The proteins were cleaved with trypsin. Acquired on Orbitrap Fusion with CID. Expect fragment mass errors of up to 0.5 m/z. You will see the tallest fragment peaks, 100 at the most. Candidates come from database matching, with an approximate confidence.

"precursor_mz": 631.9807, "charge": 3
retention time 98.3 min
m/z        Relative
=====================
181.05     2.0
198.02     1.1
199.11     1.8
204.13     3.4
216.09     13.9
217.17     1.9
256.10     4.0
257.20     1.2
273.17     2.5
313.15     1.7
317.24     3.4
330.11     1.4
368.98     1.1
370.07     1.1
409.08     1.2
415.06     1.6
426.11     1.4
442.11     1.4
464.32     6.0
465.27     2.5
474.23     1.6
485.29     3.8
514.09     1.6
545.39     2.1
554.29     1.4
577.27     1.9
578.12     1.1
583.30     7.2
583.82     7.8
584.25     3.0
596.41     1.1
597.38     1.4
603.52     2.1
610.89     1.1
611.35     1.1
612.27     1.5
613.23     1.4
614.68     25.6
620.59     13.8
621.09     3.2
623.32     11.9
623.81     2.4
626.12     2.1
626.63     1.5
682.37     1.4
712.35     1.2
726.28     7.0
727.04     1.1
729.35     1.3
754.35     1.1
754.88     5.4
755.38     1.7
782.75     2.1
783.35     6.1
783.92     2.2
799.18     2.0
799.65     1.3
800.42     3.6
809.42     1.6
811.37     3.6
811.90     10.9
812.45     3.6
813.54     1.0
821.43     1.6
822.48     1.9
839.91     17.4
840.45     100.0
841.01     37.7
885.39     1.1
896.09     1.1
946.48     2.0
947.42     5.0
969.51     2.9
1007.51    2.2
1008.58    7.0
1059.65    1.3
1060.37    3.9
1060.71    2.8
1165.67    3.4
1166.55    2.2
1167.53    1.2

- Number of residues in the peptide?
  Peptide length = 19 residues.

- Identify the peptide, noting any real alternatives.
  SQGGGGWVPLAAMHAIADR [secure]

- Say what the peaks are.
  216.09 = b2 | 256.10 = b3-NH3 | 545.39 = y5 | 583.30 = y11++ | 626.12 = parent-H2O+++ | 811.90 = y16++ | 839.91 = y17++ | 1165.67 = y11 | 1166.55 = y11 isotope